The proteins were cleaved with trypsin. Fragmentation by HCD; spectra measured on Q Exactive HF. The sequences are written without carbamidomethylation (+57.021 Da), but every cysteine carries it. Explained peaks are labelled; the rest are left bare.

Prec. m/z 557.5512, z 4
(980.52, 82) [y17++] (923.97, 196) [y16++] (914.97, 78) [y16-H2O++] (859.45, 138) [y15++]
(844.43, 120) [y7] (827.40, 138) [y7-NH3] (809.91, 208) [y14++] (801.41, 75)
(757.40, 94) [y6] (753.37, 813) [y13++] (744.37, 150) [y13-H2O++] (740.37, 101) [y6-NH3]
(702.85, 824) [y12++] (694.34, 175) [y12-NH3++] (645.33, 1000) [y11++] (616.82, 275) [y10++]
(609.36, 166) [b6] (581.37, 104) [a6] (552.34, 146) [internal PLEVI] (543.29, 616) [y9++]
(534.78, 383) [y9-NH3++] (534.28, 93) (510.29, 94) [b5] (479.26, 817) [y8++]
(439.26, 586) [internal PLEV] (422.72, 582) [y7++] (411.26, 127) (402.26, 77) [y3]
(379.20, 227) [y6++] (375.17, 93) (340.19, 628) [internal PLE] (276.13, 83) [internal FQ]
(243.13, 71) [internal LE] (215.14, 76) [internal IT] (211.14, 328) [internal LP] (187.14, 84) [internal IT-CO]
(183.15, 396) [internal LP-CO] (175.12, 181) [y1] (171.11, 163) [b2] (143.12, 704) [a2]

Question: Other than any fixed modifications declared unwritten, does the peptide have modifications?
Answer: Yes. Modification list: deamidation on N9.

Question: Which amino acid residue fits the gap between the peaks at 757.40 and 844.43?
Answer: Here the gap is 87.03, a match for serine (S) with its residue mass of 87.03.

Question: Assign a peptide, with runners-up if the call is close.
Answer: {"GLPLEVITN(deam)GFQISPEEARR": "99%"}

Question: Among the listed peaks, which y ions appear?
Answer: y1, y3, y6, y7, y8, y9, y10, y11, y12, y13, y14, y15, y16 and y17.